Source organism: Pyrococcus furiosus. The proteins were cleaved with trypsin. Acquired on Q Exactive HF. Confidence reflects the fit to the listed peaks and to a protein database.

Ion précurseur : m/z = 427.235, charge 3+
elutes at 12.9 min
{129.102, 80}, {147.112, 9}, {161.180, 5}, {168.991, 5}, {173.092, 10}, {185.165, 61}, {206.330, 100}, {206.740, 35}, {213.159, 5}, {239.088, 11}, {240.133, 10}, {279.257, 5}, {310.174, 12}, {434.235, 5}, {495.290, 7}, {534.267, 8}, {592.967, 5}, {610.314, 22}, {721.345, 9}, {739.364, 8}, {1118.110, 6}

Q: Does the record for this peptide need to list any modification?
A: None.

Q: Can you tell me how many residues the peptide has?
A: Number of residues: 11.

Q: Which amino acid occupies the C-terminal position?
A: Lysine (K)

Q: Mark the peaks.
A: {"y1-H2O+": 129.102, "y1+": 147.112, "a2+": 185.165, "b2+": 213.159, "y2+": 310.174, "y7++": 434.235, "y4+": 495.290, "y9++": 534.267, "y5+": 610.314, "y6-H2O+": 721.345, "y6+": 739.364}

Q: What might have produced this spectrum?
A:
- LVAEKEDGKYK	0.99

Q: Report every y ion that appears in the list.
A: y1, y2, y4, y5, y6, y7 and y9.

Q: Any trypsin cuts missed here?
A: 2 left uncut: after K5 and K9.

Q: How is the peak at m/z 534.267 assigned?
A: The peak at m/z 534.267 belongs to y9++, i.e. the last 9 residues (AEKEDGKYK), charge 2+.

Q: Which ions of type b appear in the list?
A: b2.